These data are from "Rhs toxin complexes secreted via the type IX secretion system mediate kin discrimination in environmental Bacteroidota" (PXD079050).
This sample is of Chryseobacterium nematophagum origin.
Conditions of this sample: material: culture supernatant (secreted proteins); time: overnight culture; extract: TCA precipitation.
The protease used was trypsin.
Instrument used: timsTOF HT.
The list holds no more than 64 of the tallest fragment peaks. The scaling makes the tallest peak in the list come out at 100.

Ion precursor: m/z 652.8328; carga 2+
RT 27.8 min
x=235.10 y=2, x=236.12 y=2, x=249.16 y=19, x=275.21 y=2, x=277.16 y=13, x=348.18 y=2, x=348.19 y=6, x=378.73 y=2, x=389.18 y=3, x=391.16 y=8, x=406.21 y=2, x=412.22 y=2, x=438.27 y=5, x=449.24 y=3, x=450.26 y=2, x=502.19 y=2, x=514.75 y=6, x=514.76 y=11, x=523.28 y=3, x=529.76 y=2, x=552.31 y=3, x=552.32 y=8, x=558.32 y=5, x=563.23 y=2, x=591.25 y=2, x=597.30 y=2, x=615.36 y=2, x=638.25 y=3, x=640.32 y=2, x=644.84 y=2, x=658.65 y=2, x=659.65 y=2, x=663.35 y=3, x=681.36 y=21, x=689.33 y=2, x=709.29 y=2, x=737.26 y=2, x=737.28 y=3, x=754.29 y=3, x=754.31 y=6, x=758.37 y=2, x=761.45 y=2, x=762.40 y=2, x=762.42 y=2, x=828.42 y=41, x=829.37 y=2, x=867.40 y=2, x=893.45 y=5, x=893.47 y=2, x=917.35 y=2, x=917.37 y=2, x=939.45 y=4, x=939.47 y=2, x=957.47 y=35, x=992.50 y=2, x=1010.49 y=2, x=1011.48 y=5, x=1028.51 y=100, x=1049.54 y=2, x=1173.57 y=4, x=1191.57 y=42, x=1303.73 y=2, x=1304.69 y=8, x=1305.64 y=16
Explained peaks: 275.21: y(2), 438.27: y(3), 552.31: y(4), 681.36: y(5), 828.42: y(6), 957.47: y(7), 1028.51: y(8), 514.76: y(8)^2, 1191.57: y(9), 277.16: b(2), 348.19: b(3), 867.40: b(7), 663.35: y(5)-H2O, 406.21: y(6)-NH3^2, 939.45: y(7)-H2O, 1010.49: y(8)-H2O, 1011.48: y(8)-NH3, 1173.57: y(9)-H2O, 249.16: a(2), 391.16: int(FEN)
Best candidate: LYAEFENYKK, firm, 99%
PTMs: none | Molecular formula: C62H89N13O18 | Share of listed intensity explained: 71% | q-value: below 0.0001 | Taxon: Chryseobacterium nematophagum | Neutral mass: 1303.651 Da | Order not fixed by the main ion series: none